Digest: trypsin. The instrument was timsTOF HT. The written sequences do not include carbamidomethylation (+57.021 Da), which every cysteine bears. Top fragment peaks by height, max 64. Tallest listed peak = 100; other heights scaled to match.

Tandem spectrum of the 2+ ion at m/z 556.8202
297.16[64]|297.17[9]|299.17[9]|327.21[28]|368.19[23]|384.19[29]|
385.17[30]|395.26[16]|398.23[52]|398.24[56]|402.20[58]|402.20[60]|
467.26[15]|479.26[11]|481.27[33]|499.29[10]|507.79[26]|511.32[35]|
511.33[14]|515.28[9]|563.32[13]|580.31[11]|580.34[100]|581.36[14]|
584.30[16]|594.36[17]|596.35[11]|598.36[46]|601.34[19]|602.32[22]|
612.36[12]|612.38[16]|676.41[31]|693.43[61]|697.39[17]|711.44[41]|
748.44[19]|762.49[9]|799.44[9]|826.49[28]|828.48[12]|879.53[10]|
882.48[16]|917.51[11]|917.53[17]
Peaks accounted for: 402.20 = y4; 515.28 = y5 +L; 602.32 = y6 +S; 327.21 = b3 +IVN; 398.24 = b4 +A; 511.32 = b5 +I; 598.36 = b6 +S; 711.44 = b7 +L; 879.53 = b9 +PA; 384.19 = y4-H2O; 385.17 = y4-NH3; 584.30 = y6-H2O; 697.39 = y7-H2O; 882.48 = y9-H2O; 580.34 = b6-H2O; 693.43 = b7-H2O; 299.17 = NAI internal
Ranking:
#1 IVNAISLPAQS (99%)
Precursor error: +1.9 ppm
Share of listed intensity explained: 50%
Bonds covered: 6 of 10
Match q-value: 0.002
Neutral mass: 1111.626 Da
Cleavage: one end was not made by the enzyme
Residues whose order the peaks leave open: I1-N3, P8-A9, Q10-S11